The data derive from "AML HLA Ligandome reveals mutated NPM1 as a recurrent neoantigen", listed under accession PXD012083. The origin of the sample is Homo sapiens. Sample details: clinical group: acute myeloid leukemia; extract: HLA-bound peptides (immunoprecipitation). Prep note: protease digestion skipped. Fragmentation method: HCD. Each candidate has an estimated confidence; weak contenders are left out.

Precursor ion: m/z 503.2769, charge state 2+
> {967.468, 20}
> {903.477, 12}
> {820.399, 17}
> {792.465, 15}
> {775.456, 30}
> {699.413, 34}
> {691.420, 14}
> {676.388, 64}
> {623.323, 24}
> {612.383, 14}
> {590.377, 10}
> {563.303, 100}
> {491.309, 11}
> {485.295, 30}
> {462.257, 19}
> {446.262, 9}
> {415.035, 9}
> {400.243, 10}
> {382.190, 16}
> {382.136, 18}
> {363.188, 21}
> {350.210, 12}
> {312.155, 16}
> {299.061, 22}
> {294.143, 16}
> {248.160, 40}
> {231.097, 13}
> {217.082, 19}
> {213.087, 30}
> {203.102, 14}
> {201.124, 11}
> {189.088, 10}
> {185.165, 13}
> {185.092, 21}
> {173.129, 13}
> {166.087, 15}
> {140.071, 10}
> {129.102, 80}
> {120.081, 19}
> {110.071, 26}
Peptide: ETVITVDTK
Posterior probability: 0.99
Also possible: nothing close
Modifications: none
Formula: C43H76N10O17
Mass error: +0.3 ppm
Bonds covered: 6 of 8
Protein match: Filamin-A (FLNA, P21333)
Organism: Homo sapiens
Neutral mass: 1004.539 Da
Assigned peaks: y2 at 248.160 | y3 at 363.188 | y4 at 462.257 | y5 at 563.303 | y6 at 676.388 | y7 at 775.456 | b2 at 231.097 | y1-H2O at 129.102 | b2-H2O at 213.087 | b3-H2O at 312.155 | a2 at 203.102